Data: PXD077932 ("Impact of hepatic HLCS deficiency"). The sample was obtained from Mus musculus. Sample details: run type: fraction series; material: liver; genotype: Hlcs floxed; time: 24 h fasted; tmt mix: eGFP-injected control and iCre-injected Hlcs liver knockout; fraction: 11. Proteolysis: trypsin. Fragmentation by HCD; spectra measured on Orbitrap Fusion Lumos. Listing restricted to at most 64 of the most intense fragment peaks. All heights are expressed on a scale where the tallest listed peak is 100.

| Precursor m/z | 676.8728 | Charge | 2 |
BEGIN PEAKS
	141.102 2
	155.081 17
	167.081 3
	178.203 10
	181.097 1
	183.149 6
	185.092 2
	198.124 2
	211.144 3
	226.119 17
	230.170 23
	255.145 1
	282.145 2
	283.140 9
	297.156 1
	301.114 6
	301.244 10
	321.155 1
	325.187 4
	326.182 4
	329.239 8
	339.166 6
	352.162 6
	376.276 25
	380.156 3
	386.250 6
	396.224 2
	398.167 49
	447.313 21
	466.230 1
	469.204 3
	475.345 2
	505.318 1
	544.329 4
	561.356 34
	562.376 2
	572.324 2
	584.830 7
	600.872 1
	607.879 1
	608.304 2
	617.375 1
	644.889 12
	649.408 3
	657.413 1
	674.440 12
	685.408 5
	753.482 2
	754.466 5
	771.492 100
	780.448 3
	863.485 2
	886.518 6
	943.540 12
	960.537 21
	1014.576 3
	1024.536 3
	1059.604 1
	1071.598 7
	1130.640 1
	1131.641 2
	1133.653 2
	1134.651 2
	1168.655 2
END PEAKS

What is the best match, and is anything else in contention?
  (ac)-AAPGAGDPLNAK(tmt) [99%]

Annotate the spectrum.
376.276 [y_1 +K(tmt)]; 447.313 [y_2 +A]; 561.356 [y_3 +N]; 674.440 [y_4 +L]; 771.492 [y_5 +P]; 886.518 [y_6 +D]; 943.540 [y_7 +G]; 1014.576 [y_8 +A]; 1071.598 [y_9 +G]; 1168.655 [y_10 +P]; 584.830 [y_10++]; 185.092 [b_2 +(ac)-AA]; 282.145 [b_3 +P]; 339.166 [b_4 +G]; 544.329 [y_3-NH3]; 657.413 [y_4-NH3]; 754.466 [y_5-NH3]; 167.081 [b_2-H2O]; 321.155 [b_4-H2O]; 155.081 [int. PG]; 183.149 [int. PL-CO]; 211.144 [int. PL]; 226.119 [int. APG]; 283.140 [int. PGAG]; 297.156 [int. APGA]; 301.114 [int. GAGD]; 325.187 [int. PLN]; 396.224 [int. PLNA]; 398.167 [int. PGAGD]; 230.170 [intact tag]

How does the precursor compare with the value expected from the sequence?
Theoretical m/z 676.8722; mass error +0.9 ppm.

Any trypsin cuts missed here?
There are none.